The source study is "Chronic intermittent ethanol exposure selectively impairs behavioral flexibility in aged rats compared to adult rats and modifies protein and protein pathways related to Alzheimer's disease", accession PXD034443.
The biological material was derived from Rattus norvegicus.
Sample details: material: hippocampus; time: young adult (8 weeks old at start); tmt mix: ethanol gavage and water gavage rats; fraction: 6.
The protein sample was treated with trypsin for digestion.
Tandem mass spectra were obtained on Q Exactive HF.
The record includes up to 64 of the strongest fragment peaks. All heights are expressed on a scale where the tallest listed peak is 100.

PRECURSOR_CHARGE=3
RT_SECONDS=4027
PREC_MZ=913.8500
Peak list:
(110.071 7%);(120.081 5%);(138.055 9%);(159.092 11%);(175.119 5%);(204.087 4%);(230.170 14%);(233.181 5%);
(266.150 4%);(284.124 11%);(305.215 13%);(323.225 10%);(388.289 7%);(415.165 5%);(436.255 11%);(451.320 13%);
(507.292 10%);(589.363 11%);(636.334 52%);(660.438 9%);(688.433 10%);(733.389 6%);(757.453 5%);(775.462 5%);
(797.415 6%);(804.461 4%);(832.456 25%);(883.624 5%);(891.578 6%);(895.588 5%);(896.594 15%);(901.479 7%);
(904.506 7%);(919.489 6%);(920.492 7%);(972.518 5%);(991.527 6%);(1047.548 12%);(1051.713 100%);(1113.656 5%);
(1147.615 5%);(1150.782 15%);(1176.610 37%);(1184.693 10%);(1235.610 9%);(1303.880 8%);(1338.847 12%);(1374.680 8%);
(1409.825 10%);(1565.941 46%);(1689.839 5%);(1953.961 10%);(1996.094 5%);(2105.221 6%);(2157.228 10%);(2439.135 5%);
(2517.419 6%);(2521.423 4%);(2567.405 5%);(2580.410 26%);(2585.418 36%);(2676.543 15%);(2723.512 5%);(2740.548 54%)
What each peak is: 451.32 y1, 883.62 y2, 1051.71 y4, 1150.78 y5, 1338.85 y7, 436.26 b1, 507.29 b2, 636.33 b3, 733.39 b4, 832.46 b5, 919.49 b6, 1047.55 b8, 901.48 b6-H2O, 972.52 b7-H2O, 804.46 a5, 284.12 int(PEG), 415.17 int(PEGM), 305.22 intact tag, 920.49 b6 isotope
Peptide: (tmtpro)-MAEPVSAGQPEGMVPAK(tmtpro)K(tmtpro) (confident, 99%)
Elemental formula: C102[13C]21H206N24[15N]6O34S2; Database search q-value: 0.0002; Measured neutral mass: 2738.528 Da